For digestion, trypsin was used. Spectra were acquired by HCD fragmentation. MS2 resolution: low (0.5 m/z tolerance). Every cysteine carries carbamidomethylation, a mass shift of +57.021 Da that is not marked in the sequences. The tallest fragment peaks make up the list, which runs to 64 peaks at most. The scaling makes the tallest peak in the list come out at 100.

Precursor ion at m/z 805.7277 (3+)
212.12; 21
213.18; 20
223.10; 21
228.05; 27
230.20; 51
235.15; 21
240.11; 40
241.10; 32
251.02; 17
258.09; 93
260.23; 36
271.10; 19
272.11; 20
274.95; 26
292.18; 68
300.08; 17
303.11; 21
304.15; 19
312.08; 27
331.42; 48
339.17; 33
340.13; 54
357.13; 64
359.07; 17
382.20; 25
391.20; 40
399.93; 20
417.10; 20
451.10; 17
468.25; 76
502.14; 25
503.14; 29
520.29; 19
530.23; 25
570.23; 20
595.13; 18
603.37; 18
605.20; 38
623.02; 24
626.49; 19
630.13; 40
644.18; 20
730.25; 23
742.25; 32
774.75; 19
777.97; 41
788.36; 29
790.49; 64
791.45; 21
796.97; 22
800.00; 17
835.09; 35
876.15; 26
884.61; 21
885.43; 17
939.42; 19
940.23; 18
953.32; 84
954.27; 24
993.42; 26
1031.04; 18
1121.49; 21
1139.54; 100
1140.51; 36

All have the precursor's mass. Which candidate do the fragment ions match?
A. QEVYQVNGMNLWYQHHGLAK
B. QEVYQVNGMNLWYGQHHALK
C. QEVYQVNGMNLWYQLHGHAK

B

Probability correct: 0.99
Assigned peaks:
  260.23 y2+
  331.42 y3+
  468.25 y4+
  605.20 y5+
  303.11 y5++
  790.49 y7+
  953.32 y8+
  1139.54 y9+
  570.23 y9++
  777.97 y13++
  835.09 y14++
  884.61 y15++
  258.09 b2+
  357.13 b3+
  520.29 b4+
  1121.49 y9-H2O+
  240.11 b2-H2O+
  339.17 b3-H2O+
  340.13 b3-NH3+
  502.14 b4-H2O+
  503.14 b4-NH3+
  730.25 b6-NH3+
  230.20 a2+
  800.00 p-H2O+++
  791.45 y7+ iso1
  954.27 y8+ iso1
  1140.51 y9+ iso1